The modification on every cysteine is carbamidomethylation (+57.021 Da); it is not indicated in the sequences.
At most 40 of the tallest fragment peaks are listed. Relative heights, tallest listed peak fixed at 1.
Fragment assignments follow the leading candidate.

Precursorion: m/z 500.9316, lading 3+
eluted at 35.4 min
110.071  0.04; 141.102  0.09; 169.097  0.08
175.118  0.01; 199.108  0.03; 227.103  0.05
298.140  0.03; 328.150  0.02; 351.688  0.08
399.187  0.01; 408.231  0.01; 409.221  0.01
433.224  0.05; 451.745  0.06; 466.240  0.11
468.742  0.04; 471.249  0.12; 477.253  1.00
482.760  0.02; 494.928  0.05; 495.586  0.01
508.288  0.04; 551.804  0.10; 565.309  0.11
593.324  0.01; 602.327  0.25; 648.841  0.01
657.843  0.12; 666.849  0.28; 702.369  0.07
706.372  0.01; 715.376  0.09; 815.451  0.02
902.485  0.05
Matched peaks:
175.118 → y1 +R
409.221 → y3 +SF
466.240 → y4 +G
565.309 → y5 +V
702.369 → y6 +H
351.688 → y6^2
815.451 → y7 +I
408.231 → y7^2
902.485 → y8 +S
451.745 → y8^2
508.288 → y9^2 +L
551.804 → y10^2 +S
602.327 → y11^2 +T
666.849 → y12^2 +E
715.376 → y13^2 +P
477.253 → y13^3
169.097 → b2 +AP
298.140 → b3 +E
399.187 → b4 +T
468.742 → b9^2
593.324 → y11-H2O^2
657.843 → y12-H2O^2
706.372 → y13-H2O^2
141.102 → a2
494.928 → p-H2O^3
199.108 → int(PE-CO)
227.103 → int(PE)
328.150 → int(PET)
110.071 → imm H
Top candidate: APETSLSIHVGSFR
Conf.: 0.99
Theoretical neutral mass: 1499.7732 Da; Bonds covered: 12 of 13; Measured neutral mass: 1499.773 Da; Stretches of unproven order: S12-F13

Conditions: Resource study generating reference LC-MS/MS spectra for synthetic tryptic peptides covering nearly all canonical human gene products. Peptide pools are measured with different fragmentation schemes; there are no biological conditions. Experimental condition: run type: standard. Fragmentation = HCD. Source: synthetic peptides.